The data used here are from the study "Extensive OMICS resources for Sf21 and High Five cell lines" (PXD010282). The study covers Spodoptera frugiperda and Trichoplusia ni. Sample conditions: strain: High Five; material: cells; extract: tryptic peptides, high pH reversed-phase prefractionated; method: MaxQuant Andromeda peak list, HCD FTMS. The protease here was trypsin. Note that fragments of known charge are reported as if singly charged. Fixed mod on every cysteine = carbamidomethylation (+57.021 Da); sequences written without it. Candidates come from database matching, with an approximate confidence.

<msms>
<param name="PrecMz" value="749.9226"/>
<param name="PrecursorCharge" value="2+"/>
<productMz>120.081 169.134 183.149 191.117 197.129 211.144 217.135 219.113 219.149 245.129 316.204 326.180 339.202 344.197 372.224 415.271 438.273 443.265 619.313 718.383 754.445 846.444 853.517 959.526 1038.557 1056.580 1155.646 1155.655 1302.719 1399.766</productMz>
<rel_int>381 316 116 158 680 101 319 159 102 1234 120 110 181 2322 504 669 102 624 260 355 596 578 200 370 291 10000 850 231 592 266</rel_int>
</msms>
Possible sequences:
- VPFVPLQVQTSQR	99%
Modified residues: none
Monoisotopic mass: 1497.8304 Da
Mass error: +0.2 ppm
Cleavages seen: 8 of 12
Protein: 5'-3' exoribonuclease 1 (LOC113502334, A0A7E5WHN5)
Protein positions: 1461-1473
Protein's organism: Trichoplusia ni
Measured neutral mass: 1497.831 Da
Peaks accounted for: immonium F at 120.081, a_2 at 169.134, int PL-CO at 183.149, b_2 at 197.129, int PL at 211.144, int PF-CO at 217.135, int PF at 245.129, a_3 at 316.204, int PLQ at 339.202, b_3 at 344.197, a_4 at 415.271, int VPLQ at 438.273, b_4 at 443.265, y_5 at 619.313, y_6 at 718.383, y_7 at 846.444, y_8 at 959.526, y_9 at 1056.580, y_10 at 1155.646, y_11 at 1302.719, y_12 at 1399.766